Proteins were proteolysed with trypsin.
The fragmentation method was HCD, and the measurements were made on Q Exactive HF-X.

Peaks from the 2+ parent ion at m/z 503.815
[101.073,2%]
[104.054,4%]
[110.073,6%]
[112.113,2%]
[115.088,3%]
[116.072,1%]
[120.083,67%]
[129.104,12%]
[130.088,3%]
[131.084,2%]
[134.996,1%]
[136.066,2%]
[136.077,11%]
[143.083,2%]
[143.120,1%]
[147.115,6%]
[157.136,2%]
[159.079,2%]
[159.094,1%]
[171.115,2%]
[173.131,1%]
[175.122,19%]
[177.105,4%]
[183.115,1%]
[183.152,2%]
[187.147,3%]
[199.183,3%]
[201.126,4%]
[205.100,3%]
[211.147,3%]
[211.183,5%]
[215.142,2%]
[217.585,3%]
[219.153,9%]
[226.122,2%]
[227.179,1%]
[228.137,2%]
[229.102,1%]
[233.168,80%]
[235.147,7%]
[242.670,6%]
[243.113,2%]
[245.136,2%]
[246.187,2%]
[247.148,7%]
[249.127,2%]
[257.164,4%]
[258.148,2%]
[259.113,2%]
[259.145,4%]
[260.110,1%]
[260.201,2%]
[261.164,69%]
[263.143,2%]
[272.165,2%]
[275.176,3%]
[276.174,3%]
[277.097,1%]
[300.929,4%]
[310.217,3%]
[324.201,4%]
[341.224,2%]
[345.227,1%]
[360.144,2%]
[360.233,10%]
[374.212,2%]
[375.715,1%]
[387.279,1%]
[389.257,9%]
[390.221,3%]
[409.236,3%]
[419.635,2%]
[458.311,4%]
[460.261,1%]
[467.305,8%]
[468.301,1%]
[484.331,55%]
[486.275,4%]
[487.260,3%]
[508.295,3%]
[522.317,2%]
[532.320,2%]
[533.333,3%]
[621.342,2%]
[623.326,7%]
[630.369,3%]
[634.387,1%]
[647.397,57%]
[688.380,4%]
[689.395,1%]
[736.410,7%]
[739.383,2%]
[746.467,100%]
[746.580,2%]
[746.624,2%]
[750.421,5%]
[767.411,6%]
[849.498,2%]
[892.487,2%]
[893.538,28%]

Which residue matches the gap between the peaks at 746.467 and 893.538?
Delta = 147.071; match: phenylalanine (F) (residue mass 147.068).

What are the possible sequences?
IFVYPIVR
Probability: 0.99
Not ruled out: none in contention

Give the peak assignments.
120.083 -> imm F; 136.077 -> imm Y; 175.122 -> y1; 183.152 -> PI-CO internal; 211.147 -> PI internal; 219.153 -> FV-CO internal; 233.168 -> a2; 235.147 -> VY-CO internal; 242.670 -> y4++; 247.148 -> FV internal; 257.164 -> y2-NH3; 261.164 -> b2; 263.143 -> VY internal; 310.217 -> PIV internal; 324.201 -> y5++; 360.233 -> b3; 374.212 -> YPI internal; 387.279 -> y3; 467.305 -> y4-NH3; 484.331 -> y4; 630.369 -> y5-NH3; 647.397 -> y5; 746.467 -> y6; 893.538 -> y7

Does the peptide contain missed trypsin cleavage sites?
Zero missed sites.

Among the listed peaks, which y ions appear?
y1, y3, y4, y5, y6 and y7.